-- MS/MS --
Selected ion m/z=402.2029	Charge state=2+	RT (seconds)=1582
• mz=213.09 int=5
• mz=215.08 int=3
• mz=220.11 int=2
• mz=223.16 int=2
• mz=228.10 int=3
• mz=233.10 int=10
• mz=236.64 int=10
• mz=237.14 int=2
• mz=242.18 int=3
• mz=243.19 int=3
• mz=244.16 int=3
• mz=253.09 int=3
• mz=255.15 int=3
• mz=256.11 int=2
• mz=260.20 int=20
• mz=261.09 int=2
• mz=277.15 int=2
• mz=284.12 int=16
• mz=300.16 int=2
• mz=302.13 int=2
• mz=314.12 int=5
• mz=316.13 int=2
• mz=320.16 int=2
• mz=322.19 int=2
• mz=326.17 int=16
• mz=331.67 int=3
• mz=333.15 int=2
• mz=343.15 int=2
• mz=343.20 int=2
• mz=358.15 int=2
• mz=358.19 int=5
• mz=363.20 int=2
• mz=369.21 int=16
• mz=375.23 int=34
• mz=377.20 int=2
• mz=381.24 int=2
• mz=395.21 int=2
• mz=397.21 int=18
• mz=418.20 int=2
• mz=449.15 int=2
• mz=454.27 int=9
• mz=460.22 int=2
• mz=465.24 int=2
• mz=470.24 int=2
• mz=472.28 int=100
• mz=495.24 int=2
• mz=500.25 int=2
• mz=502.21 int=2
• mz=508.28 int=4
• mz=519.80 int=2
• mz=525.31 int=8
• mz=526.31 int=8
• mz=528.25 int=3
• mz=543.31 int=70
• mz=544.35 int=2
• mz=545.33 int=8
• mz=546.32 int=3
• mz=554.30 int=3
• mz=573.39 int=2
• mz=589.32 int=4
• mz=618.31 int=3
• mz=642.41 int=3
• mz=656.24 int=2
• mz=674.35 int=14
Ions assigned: 213.09 [int. PD], 233.10 [a_2], 236.64 [y_4++], 260.20 [y_2], 261.09 [b_2], 284.12 [int. APD], 314.12 [b_3-H2O], 326.17 [int. PDL], 358.19 [y_3-NH3], 375.23 [y_3], 397.21 [int. APDL], 454.27 [y_4-H2O], 472.28 [y_4], 525.31 [y_5-H2O], 543.31 [y_5], 674.35 [y_6]
Proposed peptides:
1. EMAPDLK (confidence 99%)
Modifications: none
Chemical formula: C34H58N8O12S
Precursor error: +2.2 ppm
Matched intensity: 71%
Bond coverage: 5 of 6
Protein: Phosphate acetyltransferase (pta, A0AAP2H308)
Residues: 234-240
Stretches of unproven order: L6-K7

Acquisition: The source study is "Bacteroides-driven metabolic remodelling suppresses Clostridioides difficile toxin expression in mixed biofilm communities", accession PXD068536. Derived from Phocaeicola dorei CL02T00C15. Sample details: strain: CL02T00C15; medium: SAB+ broth. Protease used: trypsin. Instrument = timsTOF Pro.